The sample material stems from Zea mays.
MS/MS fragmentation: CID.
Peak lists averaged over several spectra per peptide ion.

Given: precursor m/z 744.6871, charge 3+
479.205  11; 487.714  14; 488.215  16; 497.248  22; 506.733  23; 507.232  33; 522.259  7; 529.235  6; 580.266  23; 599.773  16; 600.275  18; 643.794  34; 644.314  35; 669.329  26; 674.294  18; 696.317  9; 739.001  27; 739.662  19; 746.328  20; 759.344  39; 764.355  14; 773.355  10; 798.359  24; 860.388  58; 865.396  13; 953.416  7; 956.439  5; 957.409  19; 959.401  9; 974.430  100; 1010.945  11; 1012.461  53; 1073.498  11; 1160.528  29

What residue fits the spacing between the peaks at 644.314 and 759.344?
The spacing of 115.030 matches aspartate (D), whose residue mass is 115.027.

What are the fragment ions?
497.248 [y4]; 644.314 [y5 +F]; 759.344 [y6 +D]; 860.388 [y7 +T]; 974.430 [y8 +N]; 487.714 [y8++]; 1073.498 [y9 +V]; 522.259 [b5]; 669.329 [b6 +F]; 798.359 [b7 +E]; 1012.461 [b9 +VD]; 506.733 [b9++]; 580.266 [b10++ +F]; 957.409 [y8-NH3]; 479.205 [y8-NH3++]; 773.355 [y13-H2O++]; 739.001 [precursor-NH3+++]; 488.215 [y8++ 13C]

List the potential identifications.
LVDHGFEVDFVNTDFNHAR
How sure: 0.99

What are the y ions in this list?
y4, y5, y6, y7, y8 and y9.